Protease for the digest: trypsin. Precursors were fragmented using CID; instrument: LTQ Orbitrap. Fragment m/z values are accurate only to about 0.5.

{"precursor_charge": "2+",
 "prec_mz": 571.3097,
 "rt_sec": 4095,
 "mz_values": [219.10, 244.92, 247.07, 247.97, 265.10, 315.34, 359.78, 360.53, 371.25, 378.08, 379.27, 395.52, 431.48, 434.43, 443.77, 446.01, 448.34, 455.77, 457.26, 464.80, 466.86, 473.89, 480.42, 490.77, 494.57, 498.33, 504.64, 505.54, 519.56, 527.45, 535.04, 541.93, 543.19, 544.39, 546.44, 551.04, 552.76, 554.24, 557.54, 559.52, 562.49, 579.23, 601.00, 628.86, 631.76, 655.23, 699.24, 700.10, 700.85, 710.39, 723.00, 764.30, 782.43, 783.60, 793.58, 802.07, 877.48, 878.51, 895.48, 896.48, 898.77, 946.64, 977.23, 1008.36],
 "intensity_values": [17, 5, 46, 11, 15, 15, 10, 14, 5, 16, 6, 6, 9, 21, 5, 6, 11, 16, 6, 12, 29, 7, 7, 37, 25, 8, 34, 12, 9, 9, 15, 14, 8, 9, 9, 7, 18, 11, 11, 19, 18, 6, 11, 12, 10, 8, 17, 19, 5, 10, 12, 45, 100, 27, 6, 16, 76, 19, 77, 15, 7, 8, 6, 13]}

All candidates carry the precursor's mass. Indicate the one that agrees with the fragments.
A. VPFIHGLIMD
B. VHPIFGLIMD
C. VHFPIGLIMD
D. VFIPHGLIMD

Final answer: D, VFIPHGLIMD. Matched fragment ions of the b and y series: 8 for A, 7 for B, 7 for C and 13 for D.

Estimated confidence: 99%
Assigned peaks: 219.10 is a2+, 247.07 is b2+, 265.10 is y2+, 378.08 is y3+, 379.27 is y3+ M+1, 448.34 is y8++, 457.26 is b4+, 504.64 is b9++, 562.49 is precursor-H2O++, 764.30 is b7+, 782.43 is y7+, 783.60 is y7+ M+1, 877.48 is b8+, 878.51 is b8+ M+1, 895.48 is y8+, 896.48 is y8+ M+1, 1008.36 is b9+